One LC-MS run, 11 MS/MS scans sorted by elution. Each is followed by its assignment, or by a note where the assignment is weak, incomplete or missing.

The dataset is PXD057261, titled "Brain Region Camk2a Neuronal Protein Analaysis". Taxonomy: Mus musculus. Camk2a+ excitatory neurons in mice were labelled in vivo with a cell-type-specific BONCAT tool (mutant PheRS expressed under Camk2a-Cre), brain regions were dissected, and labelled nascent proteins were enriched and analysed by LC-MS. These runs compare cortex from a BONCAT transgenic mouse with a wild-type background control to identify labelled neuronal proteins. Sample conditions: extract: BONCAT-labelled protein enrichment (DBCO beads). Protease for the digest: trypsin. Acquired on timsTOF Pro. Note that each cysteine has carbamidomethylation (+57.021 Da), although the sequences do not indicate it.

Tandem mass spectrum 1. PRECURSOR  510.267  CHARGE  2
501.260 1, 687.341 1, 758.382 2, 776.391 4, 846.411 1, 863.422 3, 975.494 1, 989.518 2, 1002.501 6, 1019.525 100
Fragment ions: 501.260 -> parent-18^2, 687.341 -> b7, 758.382 -> b8, 776.391 -> y8, 846.411 -> y9-17, 863.422 -> y9, 1019.525 -> parent
Match: RSPTGSTASR
Conf.: fairly confident, 90%
PTMs: none | Backbone bonds with an ion: 4 of 9 | Precursor neutral mass: 1018.519 Da | Residues whose order the peaks leave open: P3-T7, S9-R10

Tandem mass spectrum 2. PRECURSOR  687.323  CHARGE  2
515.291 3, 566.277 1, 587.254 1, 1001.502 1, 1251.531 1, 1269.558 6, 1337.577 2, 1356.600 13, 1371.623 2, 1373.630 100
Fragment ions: 515.291 -> y4, 1001.502 -> y8, 1373.630 -> parent
Match: NEEDENKPKDR
Conf.: tentative, 60%
Lower-ranked matches: anything else (tentative, 40%)
Precursor neutral mass: 1372.631 Da

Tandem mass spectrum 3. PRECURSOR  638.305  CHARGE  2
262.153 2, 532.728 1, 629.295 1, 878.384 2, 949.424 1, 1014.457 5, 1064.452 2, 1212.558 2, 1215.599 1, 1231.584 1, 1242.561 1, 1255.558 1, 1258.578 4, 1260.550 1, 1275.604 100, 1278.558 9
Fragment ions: 262.153 -> y2, 629.295 -> parent-18^2, 1014.457 -> b9, 1275.604 -> parent
Match: NNRNEGTLDSR
Conf.: tentative, 60%
Lower-ranked matches: anything else (tentative, 40%)
Precursor neutral mass: 1274.595 Da

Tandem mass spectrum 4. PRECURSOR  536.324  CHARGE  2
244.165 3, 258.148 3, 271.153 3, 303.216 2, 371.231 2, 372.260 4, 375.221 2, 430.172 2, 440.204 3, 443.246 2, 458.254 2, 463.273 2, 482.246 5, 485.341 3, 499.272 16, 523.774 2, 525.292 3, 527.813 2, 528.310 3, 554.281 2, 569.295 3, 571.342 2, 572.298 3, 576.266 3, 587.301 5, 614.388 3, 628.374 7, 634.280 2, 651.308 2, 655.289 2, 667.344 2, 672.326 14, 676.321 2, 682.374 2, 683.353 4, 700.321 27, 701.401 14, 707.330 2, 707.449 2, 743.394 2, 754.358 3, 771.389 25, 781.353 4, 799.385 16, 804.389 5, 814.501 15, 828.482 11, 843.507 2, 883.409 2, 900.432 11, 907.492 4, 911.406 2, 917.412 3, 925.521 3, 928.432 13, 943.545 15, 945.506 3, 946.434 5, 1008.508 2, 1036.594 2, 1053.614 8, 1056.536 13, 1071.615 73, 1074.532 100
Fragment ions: 244.165 -> y2, 258.148 -> b2, 371.231 -> b3, 372.260 -> y3, 458.254 -> b4, 463.273 -> b8^2, 485.341 -> y4, 527.813 -> parent-17^2, 569.295 -> b5-18, 587.301 -> b5, 614.388 -> y5, 682.374 -> b6-18, 683.353 -> b6-17, 814.501 -> y7, 828.482 -> b7, 925.521 -> b8, 943.545 -> y8
Match: KELSELKPK
Conf.: confident, 99%
PTMs: none | Backbone bonds with an ion: 8 of 8 | Precursor neutral mass: 1070.633 Da | Residues whose order the peaks leave open: none

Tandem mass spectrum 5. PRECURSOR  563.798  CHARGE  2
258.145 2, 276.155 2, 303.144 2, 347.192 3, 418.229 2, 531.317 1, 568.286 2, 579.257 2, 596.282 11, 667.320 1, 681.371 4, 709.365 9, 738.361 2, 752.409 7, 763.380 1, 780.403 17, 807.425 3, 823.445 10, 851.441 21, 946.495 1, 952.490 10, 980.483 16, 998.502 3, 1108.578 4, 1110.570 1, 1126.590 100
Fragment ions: 258.145 -> y2-18, 276.155 -> y2, 303.144 -> b2-17, 347.192 -> y3, 418.229 -> y4, 531.317 -> y5, 568.286 -> a4, 579.257 -> b4-17, 596.282 -> b4, 681.371 -> a5, 709.365 -> b5, 752.409 -> a6, 763.380 -> b6-17, 780.403 -> b6, 807.425 -> y7, 823.445 -> a7, 851.441 -> b7, 946.495 -> y8-17, 952.490 -> a8, 980.483 -> b8, 1126.590 -> parent
Match: YRFEIAAEK
Conf.: confident, 99%
PTMs: none | Backbone bonds with an ion: 6 of 8 | Precursor neutral mass: 1125.581 Da | Residues whose order the peaks leave open: Y1-R2, F3-E4

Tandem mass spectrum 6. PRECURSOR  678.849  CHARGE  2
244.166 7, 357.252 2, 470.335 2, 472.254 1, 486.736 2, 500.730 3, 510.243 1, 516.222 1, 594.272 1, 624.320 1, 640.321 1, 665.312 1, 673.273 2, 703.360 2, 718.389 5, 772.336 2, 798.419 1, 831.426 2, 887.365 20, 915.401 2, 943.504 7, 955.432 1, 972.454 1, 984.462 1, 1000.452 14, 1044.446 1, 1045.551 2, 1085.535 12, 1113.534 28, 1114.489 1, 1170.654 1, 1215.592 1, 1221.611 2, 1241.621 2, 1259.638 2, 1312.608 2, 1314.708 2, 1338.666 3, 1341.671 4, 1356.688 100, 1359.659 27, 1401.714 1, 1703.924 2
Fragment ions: 244.166 -> y2, 357.252 -> y3, 470.335 -> y4, 500.730 -> b8^2, 887.365 -> b7, 972.454 -> a8, 1000.452 -> b8, 1085.535 -> a9, 1113.534 -> b9, 1356.688 -> parent
Match: DTM[+15.9949]FRGYLLPK
Conf.: fairly confident, 85%
Lower-ranked matches: anything else (doubtful, 15%)
PTMs: oxidation on M3 | Backbone bonds with an ion: 3 of 10 | Precursor neutral mass: 1355.683 Da | Residues whose order the peaks leave open: D1-Y7, P10-K11

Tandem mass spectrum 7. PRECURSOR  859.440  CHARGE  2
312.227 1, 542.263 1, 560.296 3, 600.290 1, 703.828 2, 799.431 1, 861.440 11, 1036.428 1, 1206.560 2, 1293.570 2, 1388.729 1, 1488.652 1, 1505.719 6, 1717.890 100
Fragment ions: 312.227 -> b3, 560.296 -> y4, 703.828 -> y12^2, 1036.428 -> y8, 1293.570 -> y11, 1505.719 -> y13
Match: VIVLSGLCSNDCPRK
Conf.: fairly confident, 90%
PTMs: only the fixed ones | Backbone bonds with an ion: 5 of 14 | Precursor neutral mass: 1716.865 Da | Residues whose order the peaks leave open: V1-I2, S5-L7, C8-D11, C12-K15

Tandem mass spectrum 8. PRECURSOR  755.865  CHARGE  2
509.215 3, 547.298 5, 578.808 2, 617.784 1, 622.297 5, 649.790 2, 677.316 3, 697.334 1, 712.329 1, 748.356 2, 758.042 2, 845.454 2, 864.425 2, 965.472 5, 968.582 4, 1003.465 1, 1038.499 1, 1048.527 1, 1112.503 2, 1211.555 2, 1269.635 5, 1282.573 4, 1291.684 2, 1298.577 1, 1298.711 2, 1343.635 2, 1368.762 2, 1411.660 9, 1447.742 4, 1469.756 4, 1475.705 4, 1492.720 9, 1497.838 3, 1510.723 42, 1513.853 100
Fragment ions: 509.215 -> y4, 622.297 -> y5, 649.790 -> y11^2, 697.334 -> y12-18^2, 864.425 -> y7, 965.472 -> y8, 1112.503 -> y9, 1298.577 -> y11, 1411.660 -> y12, 1510.723 -> parent
Match: VLGEM[+15.9949]TELLSSCR
Conf.: fairly confident, 90%
PTMs: oxidation on M5 | Backbone bonds with an ion: 7 of 12 | Precursor neutral mass: 1509.715 Da | Residues whose order the peaks leave open: G3-E4, E7-L8, S10-R13

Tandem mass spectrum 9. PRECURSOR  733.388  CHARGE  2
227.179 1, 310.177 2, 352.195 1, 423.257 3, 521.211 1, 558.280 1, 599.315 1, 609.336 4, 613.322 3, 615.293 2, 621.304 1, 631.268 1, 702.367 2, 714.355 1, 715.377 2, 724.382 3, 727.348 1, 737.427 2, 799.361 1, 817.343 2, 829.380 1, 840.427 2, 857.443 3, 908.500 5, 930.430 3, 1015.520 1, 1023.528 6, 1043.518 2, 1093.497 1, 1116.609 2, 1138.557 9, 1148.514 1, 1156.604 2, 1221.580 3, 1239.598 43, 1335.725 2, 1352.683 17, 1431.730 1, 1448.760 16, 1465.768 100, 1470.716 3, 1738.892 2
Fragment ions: 227.179 -> b2, 310.177 -> y2, 423.257 -> y3, 558.280 -> b5, 609.336 -> y4, 615.293 -> b6, 724.382 -> parent-18^2, 737.427 -> y5, 857.443 -> b8, 908.500 -> y7, 1015.520 -> a9, 1023.528 -> y8, 1043.518 -> b9, 1138.557 -> y9, 1156.604 -> b10, 1221.580 -> y10-18, 1239.598 -> y10, 1352.683 -> y11, 1465.768 -> parent
Match: LLTDDGNKWLYK
Conf.: confident, 99%
PTMs: none | Backbone bonds with an ion: 10 of 11 | Precursor neutral mass: 1464.761 Da | Residues whose order the peaks leave open: Y11-K12

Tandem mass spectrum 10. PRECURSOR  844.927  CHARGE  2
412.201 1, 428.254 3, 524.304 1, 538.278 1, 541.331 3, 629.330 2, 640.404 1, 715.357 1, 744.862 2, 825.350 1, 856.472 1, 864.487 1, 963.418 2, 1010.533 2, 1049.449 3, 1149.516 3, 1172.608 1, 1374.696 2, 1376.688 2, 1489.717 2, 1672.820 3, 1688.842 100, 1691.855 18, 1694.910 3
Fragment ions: 428.254 -> b4, 524.304 -> b5-17, 541.331 -> b5, 640.404 -> b6, 744.862 -> y12^2, 825.350 -> y6, 864.487 -> b8, 1049.449 -> y8, 1374.696 -> y11, 1688.842 -> parent
Match: SLNLLVSHFMENER
Conf.: fairly confident, 90%
PTMs: none | Backbone bonds with an ion: 6 of 13 | Precursor neutral mass: 1687.839 Da | Residues whose order the peaks leave open: S1-L2, S7-H8, F9-R14

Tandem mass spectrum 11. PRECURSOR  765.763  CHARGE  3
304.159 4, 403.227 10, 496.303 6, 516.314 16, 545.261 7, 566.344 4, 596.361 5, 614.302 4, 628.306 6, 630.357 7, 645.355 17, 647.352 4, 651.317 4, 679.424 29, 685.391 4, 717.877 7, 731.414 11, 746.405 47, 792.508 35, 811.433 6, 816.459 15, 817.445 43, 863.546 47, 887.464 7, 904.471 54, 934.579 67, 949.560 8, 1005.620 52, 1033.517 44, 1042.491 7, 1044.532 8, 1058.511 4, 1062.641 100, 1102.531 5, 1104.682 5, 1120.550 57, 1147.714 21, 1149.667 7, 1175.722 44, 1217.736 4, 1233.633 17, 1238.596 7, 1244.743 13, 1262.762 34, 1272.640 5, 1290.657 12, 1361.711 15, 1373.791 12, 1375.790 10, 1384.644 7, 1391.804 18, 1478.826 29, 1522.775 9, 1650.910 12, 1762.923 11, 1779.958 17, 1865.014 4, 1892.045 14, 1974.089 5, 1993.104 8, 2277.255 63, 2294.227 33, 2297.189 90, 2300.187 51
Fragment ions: 304.159 -> y2, 403.227 -> y3, 516.314 -> y4, 566.344 -> b6, 645.355 -> y5, 679.424 -> b7, 731.414 -> b16-17^2, 746.405 -> y6, 792.508 -> b8, 817.445 -> y7, 863.546 -> b9, 904.471 -> y8, 934.579 -> b10, 1005.620 -> b11, 1033.517 -> y9, 1062.641 -> b12, 1102.531 -> y10-18, 1120.550 -> y10, 1175.722 -> b13, 1233.633 -> y11, 1244.743 -> b14-18, 1262.762 -> b14, 1272.640 -> y12-18, 1290.657 -> y12, 1373.791 -> b15-18, 1391.804 -> b15, 1478.826 -> b16, 1650.910 -> b18, 1762.923 -> b19-17, 1779.958 -> b19, 1974.089 -> b21-18
Match: LRAPGALLAAAGLSESATEIVER
Conf.: confident, 99%
PTMs: none | Backbone bonds with an ion: 16 of 22 | Precursor neutral mass: 2294.267 Da | Residues whose order the peaks leave open: L1-A6, E22-R23